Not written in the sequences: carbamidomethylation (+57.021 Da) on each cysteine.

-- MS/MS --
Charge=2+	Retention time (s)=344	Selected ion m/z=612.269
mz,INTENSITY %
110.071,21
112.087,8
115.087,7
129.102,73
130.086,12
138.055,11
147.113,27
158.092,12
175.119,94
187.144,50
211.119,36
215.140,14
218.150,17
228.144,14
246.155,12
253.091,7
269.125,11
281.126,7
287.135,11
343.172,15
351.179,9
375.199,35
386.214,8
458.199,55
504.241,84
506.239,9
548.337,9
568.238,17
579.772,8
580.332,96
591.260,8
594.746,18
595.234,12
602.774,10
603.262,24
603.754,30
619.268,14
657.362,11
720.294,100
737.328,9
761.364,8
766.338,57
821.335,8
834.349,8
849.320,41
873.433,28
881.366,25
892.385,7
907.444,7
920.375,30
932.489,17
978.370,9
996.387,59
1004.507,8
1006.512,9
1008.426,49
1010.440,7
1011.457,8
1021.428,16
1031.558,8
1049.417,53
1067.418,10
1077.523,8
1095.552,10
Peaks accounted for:
- 175.12: y1 +R
- 375.20: y3 +AE
- 504.24: y4 +E
- 619.27: y5 +D
- 766.34: y6 +F
- 881.37: y7 +D
- 996.39: y8 +D
- 228.14: b2 +AR
- 343.17: b3 +D
- 458.20: b4 +D
- 720.29: b6 +FD
- 920.38: b8 +EA
- 1049.42: b9 +E
- 158.09: y1-NH3
- 287.14: y2-NH3
- 978.37: y8-H2O
- 568.24: y9-NH3++
- 211.12: b2-NH3
- 892.39: a8
- 1021.43: a9
- 603.26: precursor-H2O++
- 603.75: precursor-NH3++
- 112.09: Imm-R-NH3
Potential peptides:
1. ARDDFDEAER - confident, 99%
Modified residues: none
Theoretical neutral mass: 1222.5214 Da
Explained intensity: 53%
Bond coverage: 8 of 9
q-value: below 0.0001
Neutral mass: 1222.523 Da
Order not fixed by the main ion series: A1-R2

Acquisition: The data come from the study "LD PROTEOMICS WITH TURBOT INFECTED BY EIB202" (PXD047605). The sample was prepared from Scophthalmus maximus. The sample: material: liver lipid droplets; time: 48 hours post-injection; treatment: PBS injection (control). Digestion enzyme: trypsin. Instrument = Q Exactive HF; fragmentation = HCD.